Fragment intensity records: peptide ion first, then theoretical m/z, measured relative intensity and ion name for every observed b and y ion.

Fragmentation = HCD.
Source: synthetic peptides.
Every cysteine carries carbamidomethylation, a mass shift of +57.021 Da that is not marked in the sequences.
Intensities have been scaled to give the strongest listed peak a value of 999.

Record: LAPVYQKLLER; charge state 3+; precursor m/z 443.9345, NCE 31
573.34 (999)(y9²⁺) 475.28 (662)(y7²⁺) 524.81 (463)(y8²⁺) 417.25 (420)(y3) 949.55 (410)(y7) 530.33 (389)(y4)
185.13 (358)(b2) 175.12 (347)(y1) 658.42 (305)(y5) 786.48 (200)(y6) 608.86 (158)(y10²⁺) 304.16 (126)(y2)
1048.61 (74)(y8) 393.75 (63)(y6²⁺) 265.67 (53)(y4²⁺) 329.72 (42)(y5²⁺)

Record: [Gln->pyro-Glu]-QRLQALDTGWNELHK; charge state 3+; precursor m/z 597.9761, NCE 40
580.32 (999)(b5) 808.43 (749)(b7) 509.28 (639)(b4) 284.17 (529)(y2) 147.11 (470)(y1) 640.34 (280)(y5)
693.40 (250)(b6) 966.50 (250)(b9) 883.44 (200)(y7) 397.26 (170)(y3) 255.15 (150)(b4²⁺) 268.14 (150)(b2)
381.22 (150)(b3) 526.30 (110)(y4) 826.42 (100)(y6) 984.49 (80)(y8) 290.66 (60)(b5²⁺) 909.48 (60)(b8)
191.12 (50)(b3²⁺) 1099.52 (50)(y9)

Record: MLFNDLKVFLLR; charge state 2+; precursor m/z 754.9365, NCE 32
632.87 (999)(y10²⁺) 245.13 (669)(b2) 1264.74 (629)(y10) 647.42 (609)(y5) 1117.67 (609)(y9) 775.52 (579)(y6)
888.60 (420)(y7) 548.36 (410)(y4) 1003.63 (390)(y8) 689.42 (380)(y11²⁺) 175.12 (270)(y1) 559.34 (250)(y9²⁺)
621.27 (140)(b5) 401.29 (130)(y3) 392.20 (110)(b3) 288.20 (80)(y2) 1377.83 (80)(y11) 961.52 (60)(b8)
444.81 (40)(y7²⁺) 506.24 (30)(b4)

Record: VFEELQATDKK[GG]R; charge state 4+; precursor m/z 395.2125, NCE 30
416.74 (999)(y6²⁺) 381.22 (539)(y5²⁺) 247.14 (519)(b2) 273.18 (390)(y3²⁺) 376.19 (360)(b3) 505.23 (290)(b4)
660.38 (270)(y4) 545.35 (260)(y3) 175.12 (230)(y1) 330.69 (190)(y4²⁺) 761.43 (170)(y5) 480.76 (150)(y7²⁺)
832.46 (90)(y6) 537.31 (70)(y8²⁺) 601.83 (70)(y9²⁺) 618.31 (70)(b5) 666.35 (40)(y10²⁺) 278.16 (20)(y6³⁺)
960.52 (20)(y7)

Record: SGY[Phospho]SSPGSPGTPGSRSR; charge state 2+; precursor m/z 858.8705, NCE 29
578.30 (999)(y12²⁺) 659.36 (500)(y6) 914.48 (450)(y9) 457.74 (240)(y9²⁺) 621.81 (200)(y13²⁺) 665.33 (170)(y14²⁺)
803.26 (160)(b8) 388.09 (80)(b3) 501.26 (80)(y10²⁺) 562.15 (80)(b5) 175.12 (60)(y1) 262.15 (60)(y2)
817.43 (60)(y8) 760.41 (50)(y7) 786.84 (50)(y15²⁺) 1155.59 (40)(y12) 475.12 (30)(b4) 505.28 (30)(y4)
529.77 (30)(y11²⁺) 562.31 (30)(y5) 716.23 (30)(b7) 1001.51 (30)(y10) 418.25 (20)(y3) 957.33 (20)(b10)
815.35 (10)(y16²⁺) 900.31 (10)(b9) 1455.59 (10)(b15)

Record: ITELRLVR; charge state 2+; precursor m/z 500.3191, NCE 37
328.73 (999)(y5²⁺) 175.12 (801)(y1) 825.52 (291)(b7) 443.78 (239)(y7²⁺) 215.14 (208)(b2) 387.27 (198)(y3)
613.37 (177)(b5) 726.45 (177)(b6) 274.19 (94)(y2) 393.25 (94)(y6²⁺) 886.55 (94)(y7) 785.50 (73)(y6)
344.18 (52)(b3) 656.46 (52)(y5) 272.19 (42)(y4²⁺) 543.37 (21)(y4)

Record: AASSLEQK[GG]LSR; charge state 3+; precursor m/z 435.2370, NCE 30
874.47 (999)(y6) 143.08 (859)(b2) 375.24 (789)(y3) 745.43 (789)(y5) 262.15 (679)(y2) 617.37 (679)(y4)
175.12 (569)(y1) 494.28 (420)(y7²⁺) 581.31 (320)(y9²⁺) 537.80 (210)(y8²⁺) 987.56 (200)(y7) 437.74 (110)(y6²⁺)
373.22 (90)(y5²⁺) 616.83 (80)(y10²⁺) 309.19 (70)(y4²⁺) 230.11 (60)(b3) 565.30 (60)(b10²⁺) 1074.59 (60)(y8)